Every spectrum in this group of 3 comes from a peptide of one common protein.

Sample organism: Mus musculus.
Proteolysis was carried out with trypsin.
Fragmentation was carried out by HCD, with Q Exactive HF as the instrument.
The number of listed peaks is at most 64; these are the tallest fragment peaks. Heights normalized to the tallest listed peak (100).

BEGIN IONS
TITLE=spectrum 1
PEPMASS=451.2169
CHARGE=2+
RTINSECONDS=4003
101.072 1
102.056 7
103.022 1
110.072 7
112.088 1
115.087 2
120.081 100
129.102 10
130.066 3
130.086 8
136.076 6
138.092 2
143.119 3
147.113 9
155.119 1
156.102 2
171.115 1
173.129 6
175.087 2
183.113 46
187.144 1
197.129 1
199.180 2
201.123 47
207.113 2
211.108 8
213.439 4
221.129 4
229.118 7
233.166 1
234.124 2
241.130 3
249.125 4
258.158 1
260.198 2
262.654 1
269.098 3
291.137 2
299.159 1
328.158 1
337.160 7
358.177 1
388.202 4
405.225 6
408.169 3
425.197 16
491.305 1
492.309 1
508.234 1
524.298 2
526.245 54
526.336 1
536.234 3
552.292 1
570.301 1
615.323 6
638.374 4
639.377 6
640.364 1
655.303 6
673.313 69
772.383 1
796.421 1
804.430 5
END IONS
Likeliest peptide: EVFTRFC - secure, 99%
Peak annotations:
| m/z | ion |
|---|---|
| 120.081 | imm F |
| 673.313 | y5 |
| 526.245 | y4 |
| 201.123 | a2 |
| 425.197 | y3 |
| 211.108 | b2-18 |
| 102.056 | a1 |
| 337.160 | y5^2+ |
| 229.118 | b2 |
| 405.225 | internal FTR |
| 655.303 | y5-18 |
| 615.323 | b5-18 |
| 249.125 | internal FT |
| 221.129 | internal FT-28 |
| 269.098 | y2 |
| 408.169 | y3-17 |
| 552.292 | internal FTRF |
| 508.234 | y4-18 |
| 772.383 | y6 |
| 358.177 | b3-18 |
| 258.158 | internal TR |
| 112.088 | imm R-17 |
| 328.158 | y5-18^2+ |

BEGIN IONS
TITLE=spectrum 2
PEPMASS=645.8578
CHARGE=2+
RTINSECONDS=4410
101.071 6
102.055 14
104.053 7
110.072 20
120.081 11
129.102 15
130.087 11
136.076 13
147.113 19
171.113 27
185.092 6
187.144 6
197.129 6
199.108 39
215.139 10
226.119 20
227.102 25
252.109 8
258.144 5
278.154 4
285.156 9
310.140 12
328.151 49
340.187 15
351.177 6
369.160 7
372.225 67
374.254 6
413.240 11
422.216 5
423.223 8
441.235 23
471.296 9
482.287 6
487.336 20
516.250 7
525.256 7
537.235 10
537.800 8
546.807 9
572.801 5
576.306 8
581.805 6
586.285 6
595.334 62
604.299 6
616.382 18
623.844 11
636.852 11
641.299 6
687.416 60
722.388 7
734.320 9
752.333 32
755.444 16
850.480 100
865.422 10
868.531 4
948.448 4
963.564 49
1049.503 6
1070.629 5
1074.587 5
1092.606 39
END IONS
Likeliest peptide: TPELYAELRAK - secure, 99%
Peak annotations:
| m/z | ion |
|---|---|
| 850.480 | y7 |
| 595.334 | y10^2+ |
| 687.416 | y6 |
| 963.564 | y8 |
| 328.151 | b3 |
| 199.108 | b2 |
| 1092.606 | y9 |
| 171.113 | a2 |
| 227.102 | internal PE |
| 441.235 | b4 |
| 487.336 | y4 |
| 147.113 | y1 |
| 616.382 | y5 |
| 129.102 | y1-18 |
| 340.187 | internal PEL |
| 102.055 | imm E |
| 136.076 | imm Y |
| 310.140 | b3-18 |
| 130.087 | y1-17 |
| 636.852 | p-18^2+ |
| 413.240 | a4 |
| 546.807 | y9^2+ |
| 423.223 | b4-18 |
| 576.306 | a5 |
| 537.800 | y9-18^2+ |
| 482.287 | y8^2+ |
| 374.254 | y3 |
| 586.285 | b5-18 |
| 604.299 | b5 |
| 572.801 | b10^2+ |
| 1074.587 | y9-18 |

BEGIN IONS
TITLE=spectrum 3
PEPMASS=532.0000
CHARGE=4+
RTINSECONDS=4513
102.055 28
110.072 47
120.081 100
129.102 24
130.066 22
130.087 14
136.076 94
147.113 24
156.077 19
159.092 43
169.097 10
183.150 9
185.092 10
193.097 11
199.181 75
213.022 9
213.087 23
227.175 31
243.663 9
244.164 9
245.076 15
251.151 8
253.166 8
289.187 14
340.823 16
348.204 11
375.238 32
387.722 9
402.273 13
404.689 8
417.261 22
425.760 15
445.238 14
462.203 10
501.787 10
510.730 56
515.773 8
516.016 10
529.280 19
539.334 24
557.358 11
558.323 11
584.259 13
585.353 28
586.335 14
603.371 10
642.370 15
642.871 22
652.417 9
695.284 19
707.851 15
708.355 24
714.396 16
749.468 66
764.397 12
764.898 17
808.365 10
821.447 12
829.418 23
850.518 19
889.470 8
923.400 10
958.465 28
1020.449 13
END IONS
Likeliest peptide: LRFPAEDEFPDLSSHNNH - secure, 99%
Peak annotations:
| m/z | ion |
|---|---|
| 120.081 | imm F |
| 510.730 | y9^2+ |
| 110.072 | imm H |
| 102.055 | imm E |
| 958.465 | b8 |
| 585.353 | b5 |
| 829.418 | b7 |
| 417.261 | b3 |
| 156.077 | y1 |
| 695.284 | y6 |
| 340.823 | y9^3+ |
| 714.396 | b6 |
| 584.259 | y10^2+ |
| 1020.449 | y9 |
| 557.358 | a5 |
| 923.400 | y8 |
| 462.203 | y8^2+ |
| 808.365 | y7 |
| 253.166 | b2-17 |
| 404.689 | y7^2+ |

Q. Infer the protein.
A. Creatine kinase B-type (Ckb, Q04447).

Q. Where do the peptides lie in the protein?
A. LRFPAEDEFPDLSSHNNH (12-29), TPELYAELRAK (35-45), EVFTRFC (248-254).

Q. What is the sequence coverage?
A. 36 of its 381 residues (9%).